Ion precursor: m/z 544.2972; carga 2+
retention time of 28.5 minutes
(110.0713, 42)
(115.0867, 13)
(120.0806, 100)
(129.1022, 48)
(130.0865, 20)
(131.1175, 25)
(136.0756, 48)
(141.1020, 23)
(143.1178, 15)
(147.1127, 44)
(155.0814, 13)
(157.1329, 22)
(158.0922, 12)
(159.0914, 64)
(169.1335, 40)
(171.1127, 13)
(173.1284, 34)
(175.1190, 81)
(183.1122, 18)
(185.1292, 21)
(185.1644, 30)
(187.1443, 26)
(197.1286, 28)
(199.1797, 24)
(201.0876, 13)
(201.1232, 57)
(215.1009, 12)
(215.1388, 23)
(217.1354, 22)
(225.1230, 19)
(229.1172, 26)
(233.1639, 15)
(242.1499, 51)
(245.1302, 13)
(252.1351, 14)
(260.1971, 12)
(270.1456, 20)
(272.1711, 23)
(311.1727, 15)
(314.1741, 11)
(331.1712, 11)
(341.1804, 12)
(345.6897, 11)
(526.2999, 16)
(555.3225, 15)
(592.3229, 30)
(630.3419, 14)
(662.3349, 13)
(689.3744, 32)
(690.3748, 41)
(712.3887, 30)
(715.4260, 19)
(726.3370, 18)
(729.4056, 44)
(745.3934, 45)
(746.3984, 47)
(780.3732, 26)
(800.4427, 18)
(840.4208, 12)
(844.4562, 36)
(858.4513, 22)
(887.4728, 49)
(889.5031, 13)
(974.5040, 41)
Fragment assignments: 158.0922 = y1-NH3 | 159.0914 = W immonium | 173.1284 = a2 | 175.1190 = y1 | 183.1122 = b2-H2O | 201.1232 = b2 | 270.1456 = b3-H2O | 341.1804 = b4-H2O | 526.2999 = y5-NH3 | 729.4056 = y6 | 800.4427 = y7 | 887.4728 = y8 | 974.5040 = y9
Call: LSSAWPGTLR 0.99
PTMs: none
Formula: C49H78N14O14
Theoretical neutral mass: 1086.5822 Da
Intensity explained: 26%
Bond coverage: 5 of 9
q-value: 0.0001
Species: Homo sapiens
Neutral mass: 1086.580 Da

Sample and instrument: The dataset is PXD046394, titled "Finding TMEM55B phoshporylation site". Species: Homo sapiens. Conditions of this sample: strain: U2OS; material: cells; genotype: TMEM55B wild type-GFP expression (adenovirus); extract: GFP pull-down, gel band, chymotrypsin digest. MS2 spectra: HCD, acquired on Orbitrap Fusion Lumos.